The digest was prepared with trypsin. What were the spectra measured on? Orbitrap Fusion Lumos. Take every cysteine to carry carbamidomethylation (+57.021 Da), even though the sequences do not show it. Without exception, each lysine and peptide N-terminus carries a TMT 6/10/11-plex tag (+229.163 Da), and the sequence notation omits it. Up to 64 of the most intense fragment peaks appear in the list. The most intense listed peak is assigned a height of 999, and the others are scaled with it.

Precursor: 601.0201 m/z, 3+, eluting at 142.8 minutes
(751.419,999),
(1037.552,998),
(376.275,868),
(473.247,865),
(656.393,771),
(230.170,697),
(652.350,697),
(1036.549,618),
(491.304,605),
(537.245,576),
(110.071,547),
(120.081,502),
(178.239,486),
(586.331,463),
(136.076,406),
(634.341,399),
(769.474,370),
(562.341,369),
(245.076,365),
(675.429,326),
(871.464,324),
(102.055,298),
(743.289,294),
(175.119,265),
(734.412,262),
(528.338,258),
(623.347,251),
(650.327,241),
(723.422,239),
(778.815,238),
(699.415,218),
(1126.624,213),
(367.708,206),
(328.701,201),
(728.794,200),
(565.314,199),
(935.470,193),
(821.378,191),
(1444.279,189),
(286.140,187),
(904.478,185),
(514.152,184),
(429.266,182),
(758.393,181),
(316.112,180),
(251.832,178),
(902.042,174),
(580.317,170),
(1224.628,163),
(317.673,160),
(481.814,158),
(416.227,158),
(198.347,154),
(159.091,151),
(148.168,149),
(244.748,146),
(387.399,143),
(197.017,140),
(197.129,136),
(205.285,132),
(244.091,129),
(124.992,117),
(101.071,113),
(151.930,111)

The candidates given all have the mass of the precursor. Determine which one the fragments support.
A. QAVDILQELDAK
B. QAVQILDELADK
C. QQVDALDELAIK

Answer: B
Count of matched b and y ions: 6 for A, 9 for B and 1 for C.

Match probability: 99%
Fragment annotation: 101.071 immonium Q; 102.055 immonium E; 230.170 whole tag; 376.275 y1; 429.266 b2; 491.304 y2; 528.338 b3; 562.341 y3; 656.393 b4; 675.429 y4; 769.474 b5; 1126.624 b8
Probably mixed in: ATYSVLGDILGSAM[+15.9949]R, 3+, precursor 600.32. Ions: 175.119 y1; 537.245 y5; 650.327 y6; 652.350 b4; 751.419 b5; 1036.549 b8